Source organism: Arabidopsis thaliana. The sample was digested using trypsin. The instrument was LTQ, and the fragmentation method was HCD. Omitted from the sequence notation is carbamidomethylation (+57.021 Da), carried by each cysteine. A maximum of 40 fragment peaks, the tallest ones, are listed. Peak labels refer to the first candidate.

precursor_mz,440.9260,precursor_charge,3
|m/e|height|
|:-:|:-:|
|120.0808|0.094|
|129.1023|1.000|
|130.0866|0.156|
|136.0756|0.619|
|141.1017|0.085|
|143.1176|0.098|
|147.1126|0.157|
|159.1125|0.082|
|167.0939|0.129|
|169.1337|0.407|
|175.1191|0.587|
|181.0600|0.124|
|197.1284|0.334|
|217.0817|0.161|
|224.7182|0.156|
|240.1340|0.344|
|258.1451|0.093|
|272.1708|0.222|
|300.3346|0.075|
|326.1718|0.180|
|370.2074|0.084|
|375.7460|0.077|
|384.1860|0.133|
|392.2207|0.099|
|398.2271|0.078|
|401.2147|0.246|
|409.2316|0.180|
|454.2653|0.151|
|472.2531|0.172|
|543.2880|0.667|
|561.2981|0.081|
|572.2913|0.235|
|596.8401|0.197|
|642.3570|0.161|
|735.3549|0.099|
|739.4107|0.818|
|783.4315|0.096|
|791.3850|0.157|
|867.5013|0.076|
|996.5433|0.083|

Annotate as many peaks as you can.
175.12 is y1 +R; 401.21 is y3 +PE; 472.25 is y4 +A; 543.29 is y5 +A; 642.36 is y6 +V; 739.41 is y7 +P; 370.21 is y7²⁺; 867.50 is y8 +K; 996.54 is y9 +E; 596.84 is y11²⁺ +PV; 398.23 is y11³⁺; 454.27 is b4; 384.19 is y3-NH3; 240.13 is internal AAP; 326.17 is internal PVE

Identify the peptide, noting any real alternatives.
KPVEKPVAAPER (confident)